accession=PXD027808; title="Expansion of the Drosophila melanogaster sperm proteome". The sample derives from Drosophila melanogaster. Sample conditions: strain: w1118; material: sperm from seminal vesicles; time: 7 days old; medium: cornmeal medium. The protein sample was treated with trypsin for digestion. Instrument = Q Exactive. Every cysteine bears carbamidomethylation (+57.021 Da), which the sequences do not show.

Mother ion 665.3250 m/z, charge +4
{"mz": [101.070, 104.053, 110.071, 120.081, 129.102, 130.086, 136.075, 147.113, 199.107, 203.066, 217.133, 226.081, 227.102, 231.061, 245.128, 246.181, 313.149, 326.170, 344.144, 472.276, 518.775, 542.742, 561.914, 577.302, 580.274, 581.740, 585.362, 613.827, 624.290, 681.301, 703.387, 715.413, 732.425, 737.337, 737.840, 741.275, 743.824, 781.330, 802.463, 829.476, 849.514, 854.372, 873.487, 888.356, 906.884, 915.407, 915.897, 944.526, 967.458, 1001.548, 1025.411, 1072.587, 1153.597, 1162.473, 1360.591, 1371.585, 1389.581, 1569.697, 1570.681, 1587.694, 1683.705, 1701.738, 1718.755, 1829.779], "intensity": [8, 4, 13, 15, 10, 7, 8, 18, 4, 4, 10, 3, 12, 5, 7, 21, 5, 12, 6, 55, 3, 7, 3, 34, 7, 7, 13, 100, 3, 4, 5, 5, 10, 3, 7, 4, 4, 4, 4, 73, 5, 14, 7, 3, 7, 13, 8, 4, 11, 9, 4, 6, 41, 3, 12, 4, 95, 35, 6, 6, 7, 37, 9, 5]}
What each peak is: 147.113 y1 +K, 246.181 y2 +V, 472.276 y4 +PE, 585.362 y5 +L, 732.425 y6 +F, 829.476 y7 +P, 231.061 b2 +DD, 344.144 b3 +L, 741.275 b6 +MEH, 888.356 b7 +F, 1025.411 b8 +H, 1162.473 b9 +H, 581.740 b9 2+, 1389.581 b11 +IN, 743.824 b12 2+ +P, 1587.694 b13 +T, 1701.738 b14 +N, 1829.779 b15 +Q, 915.407 b15 2+, 129.102 y1-H2O, 130.086 y1-NH3, 1371.585 b11-H2O, 1569.697 b13-H2O, 1570.681 b13-NH3, 1683.705 b14-H2O, 906.884 b15-NH3 2+, 203.066 a2, 199.107 internal PT, 217.133 internal PF-CO, 227.102 internal PE, 245.128 internal PF, 313.149 internal NPT, 326.170 internal PEV, 101.070 Imm-Q, 104.053 Imm-M, 110.071 Imm-H, 120.081 Imm-F
Candidate: DDLMEHFHHINPTNQPFLPEVK, firm
Mods: none
Formula: C120H176N32O35S
Order taken from the database: M4-H6, I10-N11, P19-E20